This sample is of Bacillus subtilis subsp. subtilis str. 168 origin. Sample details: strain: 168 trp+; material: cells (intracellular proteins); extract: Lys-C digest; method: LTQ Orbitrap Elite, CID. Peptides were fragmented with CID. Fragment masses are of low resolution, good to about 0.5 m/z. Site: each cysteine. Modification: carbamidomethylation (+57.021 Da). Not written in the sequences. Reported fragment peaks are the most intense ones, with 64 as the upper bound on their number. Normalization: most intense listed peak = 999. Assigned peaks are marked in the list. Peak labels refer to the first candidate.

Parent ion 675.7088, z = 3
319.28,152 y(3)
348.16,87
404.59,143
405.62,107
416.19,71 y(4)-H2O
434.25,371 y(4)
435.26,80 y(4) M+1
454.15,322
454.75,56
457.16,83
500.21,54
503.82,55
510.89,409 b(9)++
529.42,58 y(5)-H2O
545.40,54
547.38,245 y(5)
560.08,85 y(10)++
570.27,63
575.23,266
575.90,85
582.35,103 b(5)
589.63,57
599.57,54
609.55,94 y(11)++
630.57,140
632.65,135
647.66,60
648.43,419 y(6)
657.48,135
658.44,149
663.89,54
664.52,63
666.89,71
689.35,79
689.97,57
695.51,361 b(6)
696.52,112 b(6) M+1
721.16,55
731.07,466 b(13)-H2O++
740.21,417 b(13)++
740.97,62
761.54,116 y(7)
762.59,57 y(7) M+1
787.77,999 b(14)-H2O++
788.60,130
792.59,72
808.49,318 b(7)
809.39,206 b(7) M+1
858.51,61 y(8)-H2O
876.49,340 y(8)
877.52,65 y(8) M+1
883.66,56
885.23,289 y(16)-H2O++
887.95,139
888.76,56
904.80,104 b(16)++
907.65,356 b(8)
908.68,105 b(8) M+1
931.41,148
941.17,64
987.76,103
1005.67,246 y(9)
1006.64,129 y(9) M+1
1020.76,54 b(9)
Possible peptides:
1. [+26.0157]-VIDNNIIVLEDLTLDTAK, likely